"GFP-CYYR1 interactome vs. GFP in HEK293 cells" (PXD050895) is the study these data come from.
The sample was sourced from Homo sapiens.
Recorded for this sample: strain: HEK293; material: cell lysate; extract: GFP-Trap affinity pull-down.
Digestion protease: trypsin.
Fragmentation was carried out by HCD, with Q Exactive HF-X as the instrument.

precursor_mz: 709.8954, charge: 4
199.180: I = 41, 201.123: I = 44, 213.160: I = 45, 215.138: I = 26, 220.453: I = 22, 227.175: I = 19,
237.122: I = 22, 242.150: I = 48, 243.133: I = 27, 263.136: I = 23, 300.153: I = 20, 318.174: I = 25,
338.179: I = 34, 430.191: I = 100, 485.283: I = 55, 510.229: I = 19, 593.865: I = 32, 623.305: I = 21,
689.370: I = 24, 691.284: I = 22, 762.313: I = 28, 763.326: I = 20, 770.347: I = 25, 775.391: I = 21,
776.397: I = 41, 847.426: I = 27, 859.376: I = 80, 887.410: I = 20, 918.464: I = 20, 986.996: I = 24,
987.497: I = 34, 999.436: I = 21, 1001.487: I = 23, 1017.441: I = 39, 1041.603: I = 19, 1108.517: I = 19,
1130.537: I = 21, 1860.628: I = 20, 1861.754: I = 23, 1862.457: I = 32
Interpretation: GALEGLPRPPPPVKVVVLGTPAEEDGGGK, probability 90%
Mass error: +1.1 ppm
Cleavages seen: 7 of 28
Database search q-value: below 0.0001
Neutral mass: 2835.552 Da
Peak assignments:
- y_9^2+, 430.191
- y_9, 859.376
- b_3, 242.150
- y_11, 1017.441
- y_8, 762.313
- y_4, 318.174
- y_7, 691.284
- y_12, 1130.537
- y_11-H2O, 999.436
- internal-LEG, 300.153